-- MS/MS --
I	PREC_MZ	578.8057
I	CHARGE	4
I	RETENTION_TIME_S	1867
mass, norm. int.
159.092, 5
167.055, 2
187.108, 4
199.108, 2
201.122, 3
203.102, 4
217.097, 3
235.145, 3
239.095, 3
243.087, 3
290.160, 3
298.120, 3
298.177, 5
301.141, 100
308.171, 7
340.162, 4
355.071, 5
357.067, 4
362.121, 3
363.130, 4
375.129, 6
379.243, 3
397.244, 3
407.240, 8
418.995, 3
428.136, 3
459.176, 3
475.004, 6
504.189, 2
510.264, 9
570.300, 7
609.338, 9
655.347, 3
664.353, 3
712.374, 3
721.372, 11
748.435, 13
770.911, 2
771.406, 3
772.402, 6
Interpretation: VEKIQRENATGTNVYVGIHPS
Estimated confidence: very likely
Modified residues: none; Formula: C100H162N30O33; Mass error: +0.7 ppm; Bonds covered: 7 of 20; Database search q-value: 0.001; Protein's organism: Hermetia illucens; Neutral mass: 2311.194 Da
Assignments:
  201.122 a2
  203.102 y2
  308.171 int(GIH)
  340.162 y3
  407.240 int(VGIH)
  510.264 y5
  609.338 y6
  655.347 b12-H2O^2+
  664.353 b12^2+
  712.374 b13-H2O^2+
  721.372 b13^2+
  770.911 b14^2+
  771.406 parent^3+
  772.402 y7

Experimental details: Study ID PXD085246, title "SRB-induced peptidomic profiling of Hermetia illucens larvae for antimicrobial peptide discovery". The origin of the sample is Hermetia illucens. Recorded for this sample: material: whole larvae; time: fifth-instar larvae, 24 h after challenge; treatment: untreated control; extract: 8 M urea lysate, ultrafiltration filtrate (peptides). Protease treatment was omitted before the peptides were measured. For these measurements the instrument was Q Exactive HF-X and fragmentation was done by HCD.